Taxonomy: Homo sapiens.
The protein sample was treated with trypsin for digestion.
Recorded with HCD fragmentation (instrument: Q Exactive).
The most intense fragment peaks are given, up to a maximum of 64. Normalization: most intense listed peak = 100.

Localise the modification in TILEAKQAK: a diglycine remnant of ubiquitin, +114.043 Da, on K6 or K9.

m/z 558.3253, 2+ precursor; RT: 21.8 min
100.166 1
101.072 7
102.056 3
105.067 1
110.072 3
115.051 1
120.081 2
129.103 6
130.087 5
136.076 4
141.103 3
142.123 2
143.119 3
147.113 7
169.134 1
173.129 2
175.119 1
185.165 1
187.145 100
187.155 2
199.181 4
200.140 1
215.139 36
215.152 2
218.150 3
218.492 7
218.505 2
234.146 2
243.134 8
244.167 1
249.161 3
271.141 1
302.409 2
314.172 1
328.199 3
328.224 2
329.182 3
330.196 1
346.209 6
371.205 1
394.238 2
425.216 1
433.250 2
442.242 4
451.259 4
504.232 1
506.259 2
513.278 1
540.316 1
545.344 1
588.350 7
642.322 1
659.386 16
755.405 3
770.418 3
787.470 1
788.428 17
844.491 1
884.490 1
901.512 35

Looking at y1 at 147.113, y2 at 218.150 and y3 at 346.209, the match is with K6, not with K9. The modification lies on K6, hence TILEAK(+114.04)QAK.

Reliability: secure, 99%
Matched peaks: y1 = 147.113, y2 = 218.150, y3 = 346.209, y4 = 588.350, y5 = 659.386, y5²⁺ = 330.196, y6 = 788.428, y7 = 901.512, y7²⁺ = 451.259, b2 = 215.139, b3 = 328.224, y1-H2O = 129.103, y1-NH3 = 130.087, y2-H2O = 200.140, y3-H2O = 328.199, y3-NH3 = 329.182, y6-H2O = 770.418, y7-NH3 = 884.490, a2 = 187.145, int. LE = 243.134, int. LEA = 314.172, int. K(+114.04)Q = 371.205, int. AK(+114.04)Q = 442.242, int. AK(+114.04)QA = 513.278, immonium Q = 101.072, immonium E = 102.056